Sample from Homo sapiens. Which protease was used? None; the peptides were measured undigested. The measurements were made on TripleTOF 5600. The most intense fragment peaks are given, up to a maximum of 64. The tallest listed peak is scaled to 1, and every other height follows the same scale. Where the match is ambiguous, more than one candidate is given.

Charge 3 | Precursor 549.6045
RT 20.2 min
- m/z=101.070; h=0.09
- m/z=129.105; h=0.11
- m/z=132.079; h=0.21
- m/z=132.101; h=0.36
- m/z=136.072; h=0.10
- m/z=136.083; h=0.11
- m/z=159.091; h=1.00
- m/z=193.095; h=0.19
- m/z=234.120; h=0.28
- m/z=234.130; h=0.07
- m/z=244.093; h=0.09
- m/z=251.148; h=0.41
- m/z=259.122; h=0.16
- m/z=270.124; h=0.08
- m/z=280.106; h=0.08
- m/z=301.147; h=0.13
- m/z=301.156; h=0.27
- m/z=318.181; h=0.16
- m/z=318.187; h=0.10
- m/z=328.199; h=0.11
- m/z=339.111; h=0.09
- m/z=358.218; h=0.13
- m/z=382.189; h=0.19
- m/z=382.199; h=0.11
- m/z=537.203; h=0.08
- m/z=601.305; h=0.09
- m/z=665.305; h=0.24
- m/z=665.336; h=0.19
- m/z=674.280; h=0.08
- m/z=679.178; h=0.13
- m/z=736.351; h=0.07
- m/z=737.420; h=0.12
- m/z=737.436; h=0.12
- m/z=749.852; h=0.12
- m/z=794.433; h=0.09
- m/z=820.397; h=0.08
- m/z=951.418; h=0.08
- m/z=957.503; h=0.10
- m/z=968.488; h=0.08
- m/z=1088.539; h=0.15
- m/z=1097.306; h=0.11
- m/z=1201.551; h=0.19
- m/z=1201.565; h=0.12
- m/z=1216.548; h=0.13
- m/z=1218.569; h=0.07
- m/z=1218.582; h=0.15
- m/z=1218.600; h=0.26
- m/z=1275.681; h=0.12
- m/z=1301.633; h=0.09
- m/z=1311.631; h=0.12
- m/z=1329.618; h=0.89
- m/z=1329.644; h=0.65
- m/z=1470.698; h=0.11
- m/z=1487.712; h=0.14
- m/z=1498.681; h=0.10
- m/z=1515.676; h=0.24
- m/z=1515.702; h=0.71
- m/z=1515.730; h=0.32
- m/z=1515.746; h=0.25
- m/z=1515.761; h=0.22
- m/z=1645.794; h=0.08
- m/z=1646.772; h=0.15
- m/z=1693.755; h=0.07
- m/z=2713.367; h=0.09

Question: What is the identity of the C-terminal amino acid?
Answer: Leucine or isoleucine (L/I)

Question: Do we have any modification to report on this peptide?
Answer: The answer is no.

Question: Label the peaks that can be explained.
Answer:
132.101 → y(1) +L
318.181 → y(2) +W
251.148 → b(2) +IH
382.189 → b(3) +M
737.420 → b(6) +KQV
794.433 → b(7) +G
957.503 → b(8) +Y
1201.565 → b(10) +ED
1329.618 → b(11) +Q
665.305 → b(11)^2+
1515.702 → b(12) +W
1311.631 → b(11)-H2O
1498.681 → b(12)-NH3
749.852 → b(12)-NH3^2+
1301.633 → a(11)
1487.712 → a(12)
101.070 → Imm-Q
159.091 → Imm-W

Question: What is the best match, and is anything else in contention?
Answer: IHMKQVGYEDQWL
Conf.: 0.99
Other possibilities: n/a

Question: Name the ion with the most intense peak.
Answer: m/z 159.091 is Imm-W: the immonium ion of tryptophan.

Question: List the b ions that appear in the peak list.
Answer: b2, b3, b6, b7, b8, b10, b11 and b12.

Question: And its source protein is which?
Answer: Multifunctional procollagen lysine hydroxylase and glycosyltransferase LH3 (PLOD3, O60568), residues 612 to 624.